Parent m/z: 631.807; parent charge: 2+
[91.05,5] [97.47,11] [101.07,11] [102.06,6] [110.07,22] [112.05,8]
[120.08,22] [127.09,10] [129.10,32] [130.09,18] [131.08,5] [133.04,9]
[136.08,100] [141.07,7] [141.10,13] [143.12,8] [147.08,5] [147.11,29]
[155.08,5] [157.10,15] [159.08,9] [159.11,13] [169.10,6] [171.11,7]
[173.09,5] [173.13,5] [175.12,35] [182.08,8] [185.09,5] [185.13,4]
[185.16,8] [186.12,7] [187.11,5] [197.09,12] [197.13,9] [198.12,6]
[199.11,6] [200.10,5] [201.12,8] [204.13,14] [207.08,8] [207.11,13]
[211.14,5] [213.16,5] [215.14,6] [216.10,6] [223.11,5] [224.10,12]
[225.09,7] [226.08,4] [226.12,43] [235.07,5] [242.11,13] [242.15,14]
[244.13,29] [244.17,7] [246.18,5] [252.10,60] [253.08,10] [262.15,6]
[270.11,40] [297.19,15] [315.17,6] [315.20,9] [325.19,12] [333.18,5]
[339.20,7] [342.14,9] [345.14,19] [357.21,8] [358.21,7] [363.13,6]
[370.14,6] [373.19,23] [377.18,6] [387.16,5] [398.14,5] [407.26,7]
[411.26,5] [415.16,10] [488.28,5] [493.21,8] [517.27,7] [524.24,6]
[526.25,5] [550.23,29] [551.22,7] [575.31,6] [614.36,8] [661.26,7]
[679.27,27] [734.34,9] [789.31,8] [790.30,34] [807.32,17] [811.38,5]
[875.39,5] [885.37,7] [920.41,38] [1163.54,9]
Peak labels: 147.11: y1; 333.18: y2; 493.21: y3; 550.23: y4; 679.27: y5; 807.32: y6; 920.41: y7; 1163.54: y10; 157.10: b2; 244.13: b3; 130.09: y1-NH3; 315.17: y2-H2O; 661.26: y5-H2O; 789.31: y6-H2O; 790.30: y6-NH3; 226.12: b3-H2O; 325.19: b4-H2O; 129.10: a2; 357.21: internal GSVL; 101.07: imm(Q); 102.06: imm(E); 133.04: imm(C(cam))
Putative IDs:
1) VGSVLQEGC[Carbamidomethyl]E[Carbamidomethyl]K (60%)
2) VGSVLQEGC[Carbamidomethyl]EK[Carbamidomethyl] (10%)
These differ only in where the modification sits.
Precursor neutral mass: 1261.599 Da

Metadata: Sample organism: Mus musculus. Sample details: genotype: wild type. Digested with trypsin. Mass spectrometer Q Exactive Plus, fragmentation HCD.